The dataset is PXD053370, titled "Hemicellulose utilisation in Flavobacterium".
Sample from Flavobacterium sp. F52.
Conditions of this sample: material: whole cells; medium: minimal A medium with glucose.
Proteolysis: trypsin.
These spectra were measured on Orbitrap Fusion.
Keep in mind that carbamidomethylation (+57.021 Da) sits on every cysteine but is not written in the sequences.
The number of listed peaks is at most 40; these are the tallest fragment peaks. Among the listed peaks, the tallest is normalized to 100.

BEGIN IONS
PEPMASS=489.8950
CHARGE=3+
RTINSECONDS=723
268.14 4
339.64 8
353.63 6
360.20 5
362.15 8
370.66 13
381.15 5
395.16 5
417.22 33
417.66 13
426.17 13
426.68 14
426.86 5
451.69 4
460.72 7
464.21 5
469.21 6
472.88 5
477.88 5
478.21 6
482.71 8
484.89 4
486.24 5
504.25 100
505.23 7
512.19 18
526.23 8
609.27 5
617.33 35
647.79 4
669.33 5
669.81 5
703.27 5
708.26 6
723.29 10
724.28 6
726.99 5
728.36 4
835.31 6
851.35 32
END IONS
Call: MDHQPNQLSGGQR (confidence 99%)
Theoretical neutral mass: 1466.6685 Da | Matched intensity: 67% | Cleavages seen: 6 of 12 | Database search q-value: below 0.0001 | Residues whose order the peaks leave open: M1-Q4, P5-N6, G11-R13
Fragment matches: 504.25 y5; 617.33 y6; 417.22 y4; 851.35 b7; 512.19 b4; 417.66 b7-NH3^2; 426.17 b7^2; 723.29 b6; 362.15 b6^2; 526.23 b9^2; 482.71 b8^2; 353.63 b6-NH3^2; 381.15 int DHQ; 360.20 y3; 486.24 y5-H2O; 728.36 y7-NH3